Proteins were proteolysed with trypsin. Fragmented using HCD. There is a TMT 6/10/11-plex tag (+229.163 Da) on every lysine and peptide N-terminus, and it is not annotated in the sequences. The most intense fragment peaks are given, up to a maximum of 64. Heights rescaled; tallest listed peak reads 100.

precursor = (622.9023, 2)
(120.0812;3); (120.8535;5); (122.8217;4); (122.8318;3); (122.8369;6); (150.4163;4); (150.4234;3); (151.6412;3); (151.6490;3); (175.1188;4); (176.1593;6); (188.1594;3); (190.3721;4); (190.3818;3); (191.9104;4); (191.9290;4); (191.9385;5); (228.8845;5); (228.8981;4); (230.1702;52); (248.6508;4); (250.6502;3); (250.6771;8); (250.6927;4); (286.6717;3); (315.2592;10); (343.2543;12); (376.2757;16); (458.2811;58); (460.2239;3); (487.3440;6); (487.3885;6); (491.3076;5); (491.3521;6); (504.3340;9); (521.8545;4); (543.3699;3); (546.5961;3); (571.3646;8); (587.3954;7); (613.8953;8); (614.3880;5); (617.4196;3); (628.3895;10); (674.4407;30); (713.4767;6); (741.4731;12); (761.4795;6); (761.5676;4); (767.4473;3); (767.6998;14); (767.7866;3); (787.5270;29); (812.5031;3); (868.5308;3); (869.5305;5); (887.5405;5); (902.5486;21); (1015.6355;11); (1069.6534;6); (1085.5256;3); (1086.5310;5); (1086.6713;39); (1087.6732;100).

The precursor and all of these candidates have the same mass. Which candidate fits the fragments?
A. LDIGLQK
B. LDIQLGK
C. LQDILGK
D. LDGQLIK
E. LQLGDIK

A fits best. b and y ions matched: 12 for A, 9 for B, 5 for C, 6 for D and 4 for E.

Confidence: confident, 99%
Ion assignments: 376.2757 [y1], 504.3340 [y2], 617.4196 [y3], 674.4407 [y4], 787.5270 [y5], 902.5486 [y6], 343.2543 [b1], 458.2811 [b2], 571.3646 [b3], 628.3895 [b4], 741.4731 [b5], 869.5305 [b6], 315.2592 [a1], 543.3699 [a3], 713.4767 [a5], 613.8953 [prec-H2O²⁺], 614.3880 [prec-NH3²⁺], 230.1702 [cleaved tag]